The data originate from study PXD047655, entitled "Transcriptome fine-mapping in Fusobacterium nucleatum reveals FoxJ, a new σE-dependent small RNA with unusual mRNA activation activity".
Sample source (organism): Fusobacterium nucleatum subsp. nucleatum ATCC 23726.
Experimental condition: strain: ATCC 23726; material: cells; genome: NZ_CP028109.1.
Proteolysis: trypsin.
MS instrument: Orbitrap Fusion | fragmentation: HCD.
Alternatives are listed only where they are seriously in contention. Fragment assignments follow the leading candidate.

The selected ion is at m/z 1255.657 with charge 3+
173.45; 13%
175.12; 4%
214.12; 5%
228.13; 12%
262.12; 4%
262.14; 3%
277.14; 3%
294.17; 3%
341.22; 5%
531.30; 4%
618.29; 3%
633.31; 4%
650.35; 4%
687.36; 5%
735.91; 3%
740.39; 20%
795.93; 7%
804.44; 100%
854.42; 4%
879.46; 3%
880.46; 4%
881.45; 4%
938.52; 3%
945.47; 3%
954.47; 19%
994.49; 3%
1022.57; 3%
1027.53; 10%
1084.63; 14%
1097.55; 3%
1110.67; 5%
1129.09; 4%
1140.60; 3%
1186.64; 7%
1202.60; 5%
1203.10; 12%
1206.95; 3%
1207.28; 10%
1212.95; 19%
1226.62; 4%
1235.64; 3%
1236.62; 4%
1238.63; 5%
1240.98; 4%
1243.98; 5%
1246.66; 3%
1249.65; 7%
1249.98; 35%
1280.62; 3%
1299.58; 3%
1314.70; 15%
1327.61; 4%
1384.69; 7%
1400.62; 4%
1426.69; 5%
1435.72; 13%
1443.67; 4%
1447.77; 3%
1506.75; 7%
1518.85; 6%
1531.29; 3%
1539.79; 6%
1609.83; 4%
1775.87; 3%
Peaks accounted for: y5 at 531.30, y12 at 1314.70, y13++ +R at 735.91, y14++ +H at 804.44, b6 at 687.36, b17++ at 880.46, b29++ at 1539.79, y14-NH3++ at 795.93, y17-NH3++ at 945.47, prec-H2O+++ at 1249.65, prec-NH3+++ at 1249.98, internal NL at 228.13, internal FGG at 262.12, internal HR at 294.17
Candidate peptides:
1) QLGMTRPAFGGNLMATIVSPDHRPQMATVRPGVMK [60%]